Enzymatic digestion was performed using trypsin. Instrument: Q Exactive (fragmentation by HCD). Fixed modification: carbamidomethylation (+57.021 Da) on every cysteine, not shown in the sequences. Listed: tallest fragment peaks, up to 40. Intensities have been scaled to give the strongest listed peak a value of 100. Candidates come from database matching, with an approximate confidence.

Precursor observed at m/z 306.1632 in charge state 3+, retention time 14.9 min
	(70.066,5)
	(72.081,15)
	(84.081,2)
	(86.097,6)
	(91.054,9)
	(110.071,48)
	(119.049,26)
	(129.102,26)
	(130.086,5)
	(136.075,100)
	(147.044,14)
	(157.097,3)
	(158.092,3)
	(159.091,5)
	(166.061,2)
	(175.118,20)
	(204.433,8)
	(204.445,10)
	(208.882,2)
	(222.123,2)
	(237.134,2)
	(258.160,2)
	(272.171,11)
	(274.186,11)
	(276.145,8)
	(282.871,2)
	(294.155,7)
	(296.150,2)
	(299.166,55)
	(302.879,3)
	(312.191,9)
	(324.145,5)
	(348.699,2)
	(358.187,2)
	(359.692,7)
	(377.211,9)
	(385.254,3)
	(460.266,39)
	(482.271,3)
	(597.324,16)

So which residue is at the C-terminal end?
Arginine [R].

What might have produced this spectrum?
YGVHWVR
Probability correct: 99%
Alternative assignments: -

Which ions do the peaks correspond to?
72.081: imm. V | 110.071: imm. H | 129.102: internal-GV-CO | 136.075: imm. Y | 157.097: internal-GV | 158.092: y1-NH3 | 159.091: imm. W | 175.118: y1 | 222.123: y3-NH3^2 | 237.134: internal-VH | 274.186: y2 | 294.155: internal-GVH | 296.150: internal-HW-CO | 299.166: y4^2 | 324.145: internal-HW | 348.699: y5^2 | 377.211: y6^2 | 460.266: y3 | 597.324: y4